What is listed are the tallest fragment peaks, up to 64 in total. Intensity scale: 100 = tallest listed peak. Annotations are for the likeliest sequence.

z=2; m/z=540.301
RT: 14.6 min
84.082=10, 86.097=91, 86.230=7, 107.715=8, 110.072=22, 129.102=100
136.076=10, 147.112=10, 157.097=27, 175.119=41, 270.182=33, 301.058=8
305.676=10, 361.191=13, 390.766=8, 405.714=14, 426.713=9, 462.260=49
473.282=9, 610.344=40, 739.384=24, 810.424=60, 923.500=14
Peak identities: 175.119 -> y1 +R | 473.282 -> y4 +QAV | 610.344 -> y5 +H | 305.676 -> y5(2+) | 739.384 -> y6 +E | 810.424 -> y7 +A | 405.714 -> y7(2+) | 923.500 -> y8 +L | 462.260 -> y8(2+) | 157.097 -> b2 +GV | 270.182 -> b3 +L | 361.191 -> y6-18(2+) | 129.102 -> a2 | 86.097 -> immonium L/I | 110.072 -> immonium H
Sequences that fit:
1) GVLAEHQAVR [very high, 99%]
PTMs: none | Molecular formula: C46H78N16O14 | Matched intensity: 89% | From protein: Aminomethyltransferase (gcvT, Q0RFF6) | Organism: Frankia alni | Residues the ladder does not order: G1-V2, Q7-V9

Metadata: Organism: Frankia alni. Experimental condition: strain: ACN14a. The digestion used trypsin. Instrument | Q Exactive HF.